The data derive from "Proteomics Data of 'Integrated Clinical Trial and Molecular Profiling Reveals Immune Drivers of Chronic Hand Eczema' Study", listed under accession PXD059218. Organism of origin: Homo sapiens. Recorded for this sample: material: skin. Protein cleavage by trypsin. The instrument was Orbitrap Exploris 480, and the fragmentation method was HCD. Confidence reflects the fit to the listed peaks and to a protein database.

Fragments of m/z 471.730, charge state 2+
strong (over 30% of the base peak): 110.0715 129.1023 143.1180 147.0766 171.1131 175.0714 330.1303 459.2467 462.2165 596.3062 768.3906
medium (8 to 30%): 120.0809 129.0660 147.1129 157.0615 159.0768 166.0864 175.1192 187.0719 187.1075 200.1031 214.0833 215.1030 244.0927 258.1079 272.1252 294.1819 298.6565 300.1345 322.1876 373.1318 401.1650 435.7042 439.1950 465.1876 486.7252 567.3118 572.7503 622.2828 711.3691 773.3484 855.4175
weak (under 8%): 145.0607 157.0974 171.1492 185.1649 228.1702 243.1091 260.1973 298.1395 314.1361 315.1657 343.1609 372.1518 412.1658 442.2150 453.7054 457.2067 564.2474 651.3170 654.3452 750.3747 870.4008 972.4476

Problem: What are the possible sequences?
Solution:
  SSGGSSSVKF (99%)

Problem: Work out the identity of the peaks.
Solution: Imm-F 120.0809 | a2+ 147.0766 | b2-H2O+ 157.0615 | y1+ 166.0864 | b2+ 175.0714 | b3-H2O+ 214.0833 | y2+ 294.1819 | y5+ 567.3118 | y6+ 654.3452 | y7+ 711.3691 | y8-H2O+ 750.3747 | y8+ 768.3906 | y9+ 855.4175

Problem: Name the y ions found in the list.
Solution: y1, y2, y5, y6, y7, y8 and y9.

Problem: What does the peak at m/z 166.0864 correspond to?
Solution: Peak m/z 166.0864 -> y1+: the last residue (F), charge 1+.

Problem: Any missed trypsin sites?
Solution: Count: 1. Location: after K9.